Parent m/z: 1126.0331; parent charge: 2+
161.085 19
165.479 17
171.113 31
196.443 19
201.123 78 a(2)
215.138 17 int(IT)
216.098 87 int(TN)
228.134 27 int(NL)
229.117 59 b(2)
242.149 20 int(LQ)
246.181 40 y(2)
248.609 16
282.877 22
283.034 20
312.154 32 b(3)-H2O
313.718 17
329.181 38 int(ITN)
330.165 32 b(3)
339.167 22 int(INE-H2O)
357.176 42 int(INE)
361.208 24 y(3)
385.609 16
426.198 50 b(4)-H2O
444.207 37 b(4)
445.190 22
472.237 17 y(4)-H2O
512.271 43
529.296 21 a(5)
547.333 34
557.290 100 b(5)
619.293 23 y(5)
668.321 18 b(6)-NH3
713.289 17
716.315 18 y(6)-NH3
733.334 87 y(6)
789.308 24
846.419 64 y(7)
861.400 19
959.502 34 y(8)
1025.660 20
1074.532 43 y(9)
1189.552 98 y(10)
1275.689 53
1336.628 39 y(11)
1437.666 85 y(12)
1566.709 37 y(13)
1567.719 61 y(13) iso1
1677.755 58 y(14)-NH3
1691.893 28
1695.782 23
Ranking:
1. DITNLQETFDDIINEEDVK 99%
Molecular formula: C96H151N23O39 | Theoretical neutral mass: 2250.0540 Da | Precursor mass error: -1.0 ppm | Backbone bonds with an ion: 15 of 18 | Precursor neutral mass: 2250.052 Da

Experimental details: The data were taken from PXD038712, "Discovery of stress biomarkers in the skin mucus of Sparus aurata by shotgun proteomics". Sample species: Sparus aurata. The digest was prepared with trypsin. Data acquired on Q Exactive.